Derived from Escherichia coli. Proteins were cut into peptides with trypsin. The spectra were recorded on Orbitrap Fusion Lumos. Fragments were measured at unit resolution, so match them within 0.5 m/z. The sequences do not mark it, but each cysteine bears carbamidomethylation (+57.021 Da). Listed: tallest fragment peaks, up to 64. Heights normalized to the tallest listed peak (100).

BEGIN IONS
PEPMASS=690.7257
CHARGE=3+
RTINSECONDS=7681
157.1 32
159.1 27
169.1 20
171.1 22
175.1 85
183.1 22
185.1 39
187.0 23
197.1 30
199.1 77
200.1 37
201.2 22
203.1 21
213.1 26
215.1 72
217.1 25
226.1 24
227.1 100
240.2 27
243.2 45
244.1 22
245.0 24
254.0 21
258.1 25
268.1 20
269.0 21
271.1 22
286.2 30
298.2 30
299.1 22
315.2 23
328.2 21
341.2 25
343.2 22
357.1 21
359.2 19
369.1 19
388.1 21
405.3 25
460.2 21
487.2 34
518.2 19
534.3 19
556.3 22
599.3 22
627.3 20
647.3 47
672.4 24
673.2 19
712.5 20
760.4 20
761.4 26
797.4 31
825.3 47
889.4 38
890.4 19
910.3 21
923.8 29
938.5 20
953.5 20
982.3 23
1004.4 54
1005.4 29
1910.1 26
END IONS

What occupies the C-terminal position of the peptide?
Residue: arginine (R).

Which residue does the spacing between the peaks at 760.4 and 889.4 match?
A gap of 129.0 fits glutamate (E), residue mass 129.0.

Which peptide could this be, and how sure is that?
LLALREELKDELEIVMR - 0.99

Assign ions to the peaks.
175.1 y1; 405.3 y3; 203.1 y3^2+; 518.2 y4; 647.3 y5; 760.4 y6; 889.4 y7; 1004.4 y8; 227.1 b2; 298.2 b3; 825.3 b7; 938.5 b8; 712.5 b12^2+; 556.3 b14^3+; 157.1 y1-H2O; 388.1 y3-NH3; 199.1 a2; 797.4 a7; 890.4 y7 M+1; 1005.4 y8 M+1

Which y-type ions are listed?
y1, y3, y4, y5, y6, y7 and y8.

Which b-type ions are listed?
b2, b3, b7, b8, b12 and b14.

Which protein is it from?
Phospho-2-dehydro-3-deoxyheptonate aldolase, Phe-sensitive (aroG, P0AB92), residues 76 to 92.

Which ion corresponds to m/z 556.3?
m/z 556.3 is identified as b14^3+, representing the first 14 residues (LLALREELKDELEI), charge 3+.